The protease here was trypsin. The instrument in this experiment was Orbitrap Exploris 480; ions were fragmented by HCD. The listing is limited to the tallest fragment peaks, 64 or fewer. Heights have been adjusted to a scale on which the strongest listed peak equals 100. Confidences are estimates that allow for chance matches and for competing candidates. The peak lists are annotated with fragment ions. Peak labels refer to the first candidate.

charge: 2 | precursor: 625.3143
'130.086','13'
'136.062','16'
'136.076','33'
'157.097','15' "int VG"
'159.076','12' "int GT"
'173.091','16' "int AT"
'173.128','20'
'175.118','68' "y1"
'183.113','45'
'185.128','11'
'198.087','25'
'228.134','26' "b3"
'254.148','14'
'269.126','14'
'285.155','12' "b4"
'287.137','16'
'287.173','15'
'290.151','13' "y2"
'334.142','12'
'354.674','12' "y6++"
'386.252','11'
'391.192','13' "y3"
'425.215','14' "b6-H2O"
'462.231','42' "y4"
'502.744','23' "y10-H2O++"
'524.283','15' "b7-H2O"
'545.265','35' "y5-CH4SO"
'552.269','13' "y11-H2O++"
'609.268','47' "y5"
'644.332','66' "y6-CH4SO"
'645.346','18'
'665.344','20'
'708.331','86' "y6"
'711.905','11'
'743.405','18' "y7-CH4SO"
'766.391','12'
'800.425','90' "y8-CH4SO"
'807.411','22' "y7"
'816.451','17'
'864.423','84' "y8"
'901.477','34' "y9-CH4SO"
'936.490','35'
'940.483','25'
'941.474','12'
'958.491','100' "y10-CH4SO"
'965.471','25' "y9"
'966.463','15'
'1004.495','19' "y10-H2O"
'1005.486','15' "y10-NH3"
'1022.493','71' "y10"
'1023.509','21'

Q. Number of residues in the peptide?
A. 13 residues.

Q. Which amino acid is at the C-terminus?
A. Arginine [R].

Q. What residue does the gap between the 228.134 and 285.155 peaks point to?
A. The distance between the peaks is 57.021, which fits the residue mass of glycine (G), 57.021.

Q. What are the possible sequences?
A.
1. GAVGTGVVM(+15.99)ATDR | confident

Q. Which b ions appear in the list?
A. b3 and b4.